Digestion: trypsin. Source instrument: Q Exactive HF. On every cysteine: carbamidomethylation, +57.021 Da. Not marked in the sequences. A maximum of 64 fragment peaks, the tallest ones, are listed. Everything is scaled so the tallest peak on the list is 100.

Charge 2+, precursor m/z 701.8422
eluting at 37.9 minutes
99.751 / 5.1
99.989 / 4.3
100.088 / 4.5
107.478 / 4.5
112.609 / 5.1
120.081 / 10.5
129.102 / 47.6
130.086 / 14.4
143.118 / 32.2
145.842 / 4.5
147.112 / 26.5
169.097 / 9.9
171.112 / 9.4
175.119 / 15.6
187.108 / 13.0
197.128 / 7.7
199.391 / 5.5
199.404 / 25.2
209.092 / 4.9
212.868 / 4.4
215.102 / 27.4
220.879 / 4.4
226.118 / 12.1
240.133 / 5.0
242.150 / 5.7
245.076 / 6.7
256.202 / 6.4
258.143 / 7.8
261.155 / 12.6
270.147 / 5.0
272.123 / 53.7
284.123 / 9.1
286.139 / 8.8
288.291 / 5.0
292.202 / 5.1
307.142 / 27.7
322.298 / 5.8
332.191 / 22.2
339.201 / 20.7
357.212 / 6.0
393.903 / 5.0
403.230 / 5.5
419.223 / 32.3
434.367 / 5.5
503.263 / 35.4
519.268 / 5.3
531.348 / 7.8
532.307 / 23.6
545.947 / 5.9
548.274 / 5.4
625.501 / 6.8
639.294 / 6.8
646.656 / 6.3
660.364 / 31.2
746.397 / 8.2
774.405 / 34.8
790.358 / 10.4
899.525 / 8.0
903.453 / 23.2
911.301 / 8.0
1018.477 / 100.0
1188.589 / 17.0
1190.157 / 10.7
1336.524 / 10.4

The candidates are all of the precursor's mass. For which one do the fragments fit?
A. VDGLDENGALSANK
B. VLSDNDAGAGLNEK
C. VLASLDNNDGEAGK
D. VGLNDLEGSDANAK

The answer is A, VDGLDENGALSANK. Per candidate, the matched b and y ions number 12 for A, 1 for B, 1 for C and 3 for D.

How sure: secure, 99%
Marked peaks:
- 147.11: y1
- 261.16: y2
- 332.19: y3
- 419.22: y4
- 532.31: y5
- 660.36: y7
- 774.41: y8
- 903.45: y9
- 1018.48: y10
- 1188.59: y12
- 215.10: b2
- 272.12: b3
- 129.10: y1-H2O
- 130.09: y1-NH3
- 187.11: a2
- 143.12: internal GL-CO
- 171.11: internal GL
- 242.15: internal GAL
- 245.08: internal DE
- 286.14: internal DGL